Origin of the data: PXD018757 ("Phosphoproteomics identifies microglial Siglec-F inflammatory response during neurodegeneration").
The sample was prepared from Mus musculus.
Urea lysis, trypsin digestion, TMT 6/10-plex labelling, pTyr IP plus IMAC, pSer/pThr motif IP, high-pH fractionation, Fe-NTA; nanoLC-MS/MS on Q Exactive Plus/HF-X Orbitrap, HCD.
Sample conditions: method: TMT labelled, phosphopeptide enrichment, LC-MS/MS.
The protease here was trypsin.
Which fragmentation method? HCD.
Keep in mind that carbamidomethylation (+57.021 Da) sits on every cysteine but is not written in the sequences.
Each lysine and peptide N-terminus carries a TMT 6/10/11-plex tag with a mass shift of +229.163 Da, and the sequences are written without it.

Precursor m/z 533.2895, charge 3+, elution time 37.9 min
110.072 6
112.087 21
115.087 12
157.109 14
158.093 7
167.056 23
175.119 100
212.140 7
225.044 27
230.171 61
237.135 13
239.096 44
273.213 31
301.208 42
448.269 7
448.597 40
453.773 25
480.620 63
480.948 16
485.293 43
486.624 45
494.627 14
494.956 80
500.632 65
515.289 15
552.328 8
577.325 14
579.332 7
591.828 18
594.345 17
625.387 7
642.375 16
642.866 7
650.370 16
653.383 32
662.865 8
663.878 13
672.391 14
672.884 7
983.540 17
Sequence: APSPAPRPPS[+79.9663]RR
Reliability: 90%
Could also be: none
Chemical formula: C63[13C]4H114N22[15N]O20P
Precursor mass error: +0.9 ppm
Explained intensity: 46%
Backbone bonds with an ion: 5 of 11
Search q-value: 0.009
Species: Mus musculus
Neutral mass: 1596.847 Da
Fragment matches: 112.087 (R-NH3 immonium) | 157.109 (y1-H2O) | 158.093 (y1-NH3) | 175.119 (y1) | 230.171 (cleaved tag) | 273.213 (a1) | 301.208 (b1) | 448.269 (int(PRPP)) | 453.773 (b7^2+) | 485.293 (b3) | 500.632 (prec-H3PO4^3+) | 594.345 (y5-H3PO4) | 625.387 (a5) | 653.383 (b5)